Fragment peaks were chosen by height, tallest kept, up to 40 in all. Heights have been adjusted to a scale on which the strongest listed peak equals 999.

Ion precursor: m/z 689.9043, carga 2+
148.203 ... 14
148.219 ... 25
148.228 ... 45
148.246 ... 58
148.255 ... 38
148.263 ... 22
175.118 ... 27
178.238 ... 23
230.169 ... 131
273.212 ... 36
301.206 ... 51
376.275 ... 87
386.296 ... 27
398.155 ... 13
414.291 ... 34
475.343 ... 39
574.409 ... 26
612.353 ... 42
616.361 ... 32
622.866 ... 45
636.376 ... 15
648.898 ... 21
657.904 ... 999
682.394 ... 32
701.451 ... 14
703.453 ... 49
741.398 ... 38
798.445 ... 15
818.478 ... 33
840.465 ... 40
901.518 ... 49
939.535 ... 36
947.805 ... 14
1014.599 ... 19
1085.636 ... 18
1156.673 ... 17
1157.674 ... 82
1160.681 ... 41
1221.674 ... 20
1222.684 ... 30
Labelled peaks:
657.904	precursor-CH4SO++
230.169	cleaved tag
376.275	y1
301.206	b1
703.453	y4
901.518	y6-CH4SO
612.353	b4-CH4SO
840.465	b6-CH4SO
475.343	y2
741.398	b5-CH4SO
939.535	b7-CH4SO
273.212	a1
414.291	b2
818.478	y5
386.296	a2
574.409	y3
1014.599	y7-CH4SO
Peptide: (+229.16)-ALM(+15.99)DEVVK(+229.16) (0.99)
Modified residues: a TMT 6/10/11-plex tag on the N-terminus, oxidation on M3 and a TMT 6/10/11-plex tag on K8 | Formula: C55[13C]8H109N11[15N]2O18S | Calculated mass: 1377.7943 Da | Error: -0.2 ppm | Share of listed intensity explained: 72% | Bonds covered: 7 of 7 | Organism: Felis catus

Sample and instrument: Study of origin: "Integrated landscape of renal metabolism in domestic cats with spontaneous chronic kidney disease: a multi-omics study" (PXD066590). In terms of species, the sample is from Felis catus. Sample conditions: material: kidney cortex. Peptides were produced with trypsin as the protease. MS instrument: Orbitrap Fusion Lumos.